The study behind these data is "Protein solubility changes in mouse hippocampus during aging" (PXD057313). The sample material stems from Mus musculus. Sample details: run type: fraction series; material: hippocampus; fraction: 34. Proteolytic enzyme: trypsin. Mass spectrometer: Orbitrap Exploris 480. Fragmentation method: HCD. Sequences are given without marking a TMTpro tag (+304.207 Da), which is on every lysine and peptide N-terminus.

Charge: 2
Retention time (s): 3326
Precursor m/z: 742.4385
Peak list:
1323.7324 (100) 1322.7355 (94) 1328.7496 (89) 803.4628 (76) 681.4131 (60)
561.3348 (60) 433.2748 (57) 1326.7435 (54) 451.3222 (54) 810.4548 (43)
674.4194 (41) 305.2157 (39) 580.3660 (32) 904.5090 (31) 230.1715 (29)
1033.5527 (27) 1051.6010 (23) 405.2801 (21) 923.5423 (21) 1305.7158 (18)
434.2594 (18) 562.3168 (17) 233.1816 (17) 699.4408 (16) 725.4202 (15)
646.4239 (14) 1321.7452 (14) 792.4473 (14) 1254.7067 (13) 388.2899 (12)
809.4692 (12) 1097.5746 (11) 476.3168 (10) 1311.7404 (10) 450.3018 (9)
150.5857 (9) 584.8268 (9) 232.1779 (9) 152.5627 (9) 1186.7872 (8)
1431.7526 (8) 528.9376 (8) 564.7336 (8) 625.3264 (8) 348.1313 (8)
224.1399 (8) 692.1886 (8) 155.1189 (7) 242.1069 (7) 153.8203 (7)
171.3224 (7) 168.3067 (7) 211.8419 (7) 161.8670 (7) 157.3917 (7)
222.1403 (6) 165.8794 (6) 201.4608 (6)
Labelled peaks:
| m/z | ion |
|---|---|
| 451.3222 | y1 +K |
| 580.3660 | y2 +E |
| 681.4131 | y3 +T |
| 810.4548 | y4 +E |
| 923.5423 | y5 +L |
| 1051.6010 | y6 +Q |
| 433.2748 | b1 +Q |
| 561.3348 | b2 +Q |
| 674.4194 | b3 +L |
| 803.4628 | b4 +E |
| 904.5090 | b5 +T |
| 1033.5527 | b6 +E |
| 792.4473 | y4-18 |
| 405.2801 | a1 |
| 646.4239 | a3 |
| 305.2157 | cleaved tag |
Best match: QQLETEK (confidence 99%)
Formula: C52[13C]14H112N12[15N]4O21
Intensity explained: 46%
Organism: Mus musculus
Neutral mass: 1482.862 Da